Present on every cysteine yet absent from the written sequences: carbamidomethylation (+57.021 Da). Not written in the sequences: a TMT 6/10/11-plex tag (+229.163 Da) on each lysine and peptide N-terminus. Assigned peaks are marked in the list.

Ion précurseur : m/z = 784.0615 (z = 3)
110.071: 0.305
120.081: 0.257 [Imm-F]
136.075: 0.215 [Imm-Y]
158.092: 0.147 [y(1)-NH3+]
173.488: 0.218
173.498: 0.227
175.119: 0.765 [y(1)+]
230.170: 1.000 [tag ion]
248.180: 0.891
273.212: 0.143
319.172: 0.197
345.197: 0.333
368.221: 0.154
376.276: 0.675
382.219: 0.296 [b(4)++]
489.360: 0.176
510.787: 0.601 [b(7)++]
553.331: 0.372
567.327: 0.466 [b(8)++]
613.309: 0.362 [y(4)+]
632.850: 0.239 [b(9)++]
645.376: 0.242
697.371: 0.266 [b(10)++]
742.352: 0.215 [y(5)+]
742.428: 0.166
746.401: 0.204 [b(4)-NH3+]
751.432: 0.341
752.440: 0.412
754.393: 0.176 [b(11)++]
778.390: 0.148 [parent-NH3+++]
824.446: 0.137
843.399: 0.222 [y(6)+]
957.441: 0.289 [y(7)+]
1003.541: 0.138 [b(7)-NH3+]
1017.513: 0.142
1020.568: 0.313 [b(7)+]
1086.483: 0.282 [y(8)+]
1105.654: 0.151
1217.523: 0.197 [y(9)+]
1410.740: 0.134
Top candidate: TRFEVTGLMENTEYQFR, 0.99
Mods: only the fixed ones
Matched intensity: 56%
Cleavages seen: 9 of 16

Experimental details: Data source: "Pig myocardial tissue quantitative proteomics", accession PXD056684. The biological material was derived from Sus scrofa domesticus. Conditions of this sample: strain: Large White; material: myocardial tissue. Protein digestion was performed with trypsin. For these measurements the instrument was Orbitrap Fusion and fragmentation was done by HCD.